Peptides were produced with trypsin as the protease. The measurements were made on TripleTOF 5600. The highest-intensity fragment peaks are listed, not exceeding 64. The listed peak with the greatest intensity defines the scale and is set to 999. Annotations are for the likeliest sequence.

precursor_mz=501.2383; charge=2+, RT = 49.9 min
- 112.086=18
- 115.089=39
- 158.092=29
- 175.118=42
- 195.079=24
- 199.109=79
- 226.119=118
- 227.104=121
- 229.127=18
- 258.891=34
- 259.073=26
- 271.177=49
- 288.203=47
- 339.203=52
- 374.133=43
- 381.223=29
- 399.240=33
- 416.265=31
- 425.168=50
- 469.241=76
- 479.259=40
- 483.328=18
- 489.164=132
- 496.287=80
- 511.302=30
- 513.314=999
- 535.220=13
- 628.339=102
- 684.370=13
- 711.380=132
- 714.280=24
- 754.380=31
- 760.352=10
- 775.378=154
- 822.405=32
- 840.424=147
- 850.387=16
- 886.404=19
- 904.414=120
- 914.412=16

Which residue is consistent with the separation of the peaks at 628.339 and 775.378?
Subtraction gives 147.039, which matches the residue mass of methionine (M) with oxidation (147.035).

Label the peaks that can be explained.
y1	175.118
y2	288.203
y3	416.265
y4	513.314
y5	628.339
y6	775.378
y7	904.414
b2	227.104
b3	374.133
b4	489.164
b6	714.280
y1-NH3	158.092
y2-NH3	271.177
y3-NH3	399.240
y4-NH3	496.287
y6-CH4SO	711.380
y7-CH4SO	840.424
y7-H2O	886.404
b4-CH4SO	425.168
a2	199.109
p-CH4SO²⁺	469.241
internal-PQ	226.119
internal-PQL	339.203
Imm-R-NH3	112.086

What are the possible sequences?
- PEM[Oxidation]DPQLR	99%

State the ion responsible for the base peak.
Peak at m/z 513.314, assigned y4: the last 4 residues (PQLR), charge 1+.